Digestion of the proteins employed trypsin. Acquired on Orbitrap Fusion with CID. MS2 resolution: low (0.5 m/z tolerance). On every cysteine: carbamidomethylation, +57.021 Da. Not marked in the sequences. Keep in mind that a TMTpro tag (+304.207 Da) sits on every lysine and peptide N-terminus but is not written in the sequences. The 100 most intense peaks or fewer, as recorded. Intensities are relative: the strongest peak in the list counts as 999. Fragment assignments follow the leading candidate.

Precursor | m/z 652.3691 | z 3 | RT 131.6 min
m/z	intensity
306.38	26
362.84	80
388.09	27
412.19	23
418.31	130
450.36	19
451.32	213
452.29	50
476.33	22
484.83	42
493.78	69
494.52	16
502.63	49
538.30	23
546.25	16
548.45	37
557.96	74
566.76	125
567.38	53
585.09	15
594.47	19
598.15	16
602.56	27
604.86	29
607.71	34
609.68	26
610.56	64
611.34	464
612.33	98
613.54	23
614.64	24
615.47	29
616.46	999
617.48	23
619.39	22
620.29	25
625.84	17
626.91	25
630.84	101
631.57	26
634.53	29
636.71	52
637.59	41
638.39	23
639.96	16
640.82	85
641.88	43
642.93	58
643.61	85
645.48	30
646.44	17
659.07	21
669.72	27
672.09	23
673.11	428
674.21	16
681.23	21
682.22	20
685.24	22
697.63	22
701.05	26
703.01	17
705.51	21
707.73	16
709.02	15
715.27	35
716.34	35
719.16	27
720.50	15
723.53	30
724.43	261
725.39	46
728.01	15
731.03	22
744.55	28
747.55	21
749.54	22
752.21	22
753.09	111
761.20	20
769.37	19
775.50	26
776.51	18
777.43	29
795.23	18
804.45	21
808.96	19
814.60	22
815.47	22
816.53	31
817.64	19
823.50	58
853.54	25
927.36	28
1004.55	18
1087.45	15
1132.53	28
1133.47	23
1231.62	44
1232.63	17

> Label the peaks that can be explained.
  362.84 y3^2
  418.31 b1
  451.32 y1
  476.33 y5^2
  566.76 b7^2
  611.34 y2
  612.33 y2 M+1
  616.46 b8^2
  673.11 b9^2
  724.43 y3
  725.39 y3 M+1
  753.09 b10^2
  816.53 b4
  817.64 b4 M+1
  823.50 y4
  1004.55 b6
  1132.53 b7
  1133.47 b7 M+1
  1231.62 b8
  1232.63 b8 M+1

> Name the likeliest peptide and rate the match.
IPWDSTQVICK (99%)

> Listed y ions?
y1, y2, y3, y4 and y5.

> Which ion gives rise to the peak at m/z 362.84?
You are looking at y3^2 at m/z 362.84, which corresponds to the last 3 residues (ICK), charge 2+.

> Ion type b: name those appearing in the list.
b1, b4, b6, b7, b8, b9 and b10.

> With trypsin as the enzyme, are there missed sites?
Count: 0.